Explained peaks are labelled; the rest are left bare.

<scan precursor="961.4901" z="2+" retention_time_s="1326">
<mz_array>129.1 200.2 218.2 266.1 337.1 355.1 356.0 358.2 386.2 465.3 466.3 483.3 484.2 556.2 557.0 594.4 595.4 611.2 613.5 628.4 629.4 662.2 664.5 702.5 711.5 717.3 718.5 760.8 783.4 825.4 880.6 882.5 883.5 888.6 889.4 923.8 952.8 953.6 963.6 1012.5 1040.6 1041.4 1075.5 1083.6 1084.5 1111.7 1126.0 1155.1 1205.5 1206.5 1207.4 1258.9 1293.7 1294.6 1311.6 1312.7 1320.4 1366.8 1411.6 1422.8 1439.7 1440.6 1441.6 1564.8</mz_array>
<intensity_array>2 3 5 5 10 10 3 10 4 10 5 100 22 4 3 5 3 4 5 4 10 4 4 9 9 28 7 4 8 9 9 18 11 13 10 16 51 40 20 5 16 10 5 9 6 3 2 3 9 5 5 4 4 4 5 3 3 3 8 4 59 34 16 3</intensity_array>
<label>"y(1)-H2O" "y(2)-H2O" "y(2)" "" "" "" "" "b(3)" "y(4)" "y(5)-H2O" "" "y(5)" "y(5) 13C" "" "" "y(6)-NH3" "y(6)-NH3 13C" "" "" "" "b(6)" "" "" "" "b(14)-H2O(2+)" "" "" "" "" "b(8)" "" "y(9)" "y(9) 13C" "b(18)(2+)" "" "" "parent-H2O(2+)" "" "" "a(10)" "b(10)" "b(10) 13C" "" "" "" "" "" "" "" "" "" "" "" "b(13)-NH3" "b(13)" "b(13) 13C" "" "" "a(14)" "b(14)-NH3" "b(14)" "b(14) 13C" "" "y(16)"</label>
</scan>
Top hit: NSRPSSPVNTPSSQPPAAK
Match confidence: 0.99
Modified residues: none | Elemental formula: C80H132N26O29 | Neutral mass: 1920.966 Da

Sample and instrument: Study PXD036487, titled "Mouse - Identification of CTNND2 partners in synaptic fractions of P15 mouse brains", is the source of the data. The sample is from Mus musculus. Protein cleavage by trypsin. Peptides were fragmented with HCD and the spectra were recorded on Orbitrap Fusion. Fragments were measured at unit resolution, so match them within 0.5 m/z.